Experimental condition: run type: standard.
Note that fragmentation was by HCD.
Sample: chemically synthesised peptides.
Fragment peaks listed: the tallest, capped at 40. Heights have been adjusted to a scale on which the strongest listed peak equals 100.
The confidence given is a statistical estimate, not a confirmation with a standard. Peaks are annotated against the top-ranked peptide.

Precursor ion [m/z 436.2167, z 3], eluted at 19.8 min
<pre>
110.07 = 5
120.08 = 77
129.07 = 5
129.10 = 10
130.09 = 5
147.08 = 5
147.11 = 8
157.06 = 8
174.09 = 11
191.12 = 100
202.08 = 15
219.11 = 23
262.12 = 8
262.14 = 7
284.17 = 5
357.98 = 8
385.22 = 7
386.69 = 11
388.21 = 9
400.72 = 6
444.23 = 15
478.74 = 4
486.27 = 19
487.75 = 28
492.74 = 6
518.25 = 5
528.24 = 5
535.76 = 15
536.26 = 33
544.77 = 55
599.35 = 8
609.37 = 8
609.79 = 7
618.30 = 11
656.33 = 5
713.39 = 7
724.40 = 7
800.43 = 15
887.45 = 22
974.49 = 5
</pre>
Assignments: [(147.11, "y1"), (284.17, "y2"), (385.22, "y3"), (486.27, "y4"), (599.35, "y5"), (713.39, "y6"), (800.43, "y7"), (400.72, "y7 2+"), (887.45, "y8"), (444.23, "y8 2+"), (974.49, "y9"), (487.75, "y9 2+"), (544.77, "y10 2+"), (618.30, "y11 2+"), (219.11, "b2"), (129.10, "y1-H2O"), (130.09, "y1-NH3"), (478.74, "y9-H2O 2+"), (535.76, "y10-H2O 2+"), (536.26, "y10-NH3 2+"), (609.79, "y11-NH3 2+"), (191.12, "a2"), (174.09, "internal-NS-CO"), (202.08, "internal-NS"), (262.12, "internal-FN"), (110.07, "Imm-H"), (120.08, "Imm-F")]
Candidates:
* AFNSSSNLTTHK [0.99]
Formula: C55H87N17O20 | Monoisotopic mass: 1305.6313 Da | Share of listed intensity explained: 86% | Measured neutral mass: 1305.628 Da | Residues the ladder does not order: none